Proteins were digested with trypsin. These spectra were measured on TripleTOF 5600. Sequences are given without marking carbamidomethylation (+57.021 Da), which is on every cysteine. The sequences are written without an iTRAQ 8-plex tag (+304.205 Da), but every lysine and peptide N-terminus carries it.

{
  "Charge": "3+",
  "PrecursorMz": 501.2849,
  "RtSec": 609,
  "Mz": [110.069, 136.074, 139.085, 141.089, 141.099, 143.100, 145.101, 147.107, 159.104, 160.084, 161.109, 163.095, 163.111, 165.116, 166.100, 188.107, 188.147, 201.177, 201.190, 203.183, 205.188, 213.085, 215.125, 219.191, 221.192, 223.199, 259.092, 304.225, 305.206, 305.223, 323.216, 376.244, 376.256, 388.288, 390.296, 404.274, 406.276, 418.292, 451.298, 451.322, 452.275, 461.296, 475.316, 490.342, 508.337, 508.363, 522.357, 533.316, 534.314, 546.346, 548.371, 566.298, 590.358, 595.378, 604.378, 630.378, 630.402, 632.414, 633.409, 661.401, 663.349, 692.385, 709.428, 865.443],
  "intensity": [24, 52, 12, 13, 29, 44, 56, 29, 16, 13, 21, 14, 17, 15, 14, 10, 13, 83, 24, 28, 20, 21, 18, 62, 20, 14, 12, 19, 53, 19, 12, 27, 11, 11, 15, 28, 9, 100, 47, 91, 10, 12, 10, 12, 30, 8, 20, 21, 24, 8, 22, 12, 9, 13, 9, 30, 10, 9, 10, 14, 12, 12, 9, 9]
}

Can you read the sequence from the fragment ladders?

The precursor m/z of 501.2849 at charge 3+ translates to a neutral mass of 1500.833 Da.

y series, read from the C-terminus, starting from water plus a proton (19.018):
y1 451.322: +432.304 = K(+304.21)
y2 508.337: +57.015 = G
y3 595.378: +87.041 = S
y4 709.428: +114.050 = N
Last y ion to whole peptide (MH+): 792.41 = unidentified residues

Take a proton (1.007) as the start and read the b series from the N-terminus:
b1 418.292: +417.285 = L/I with the terminal +304.21
b3 630.378: +212.086 = a mass that would fit D + P

The complement of y 709.428 lies 163.04 from b 630.378: Y

Together the steps give L[212.086]YNSGK, with each open stretch written as its mass. Mass does not tell L from I, so L stands for either.

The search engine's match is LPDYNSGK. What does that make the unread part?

- PD: calculated 212.080, observed 212.086
Whole peptide: calculated 1500.840 Da, measured 1500.833.

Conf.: 99%
Peaks accounted for: y1+ = 451.322, y2+ = 508.337, y3+ = 595.378, y4+ = 709.428, b1+ = 418.292, b3+ = 630.378, y4-NH3+ = 692.385, a1+ = 390.296, Y immonium = 136.074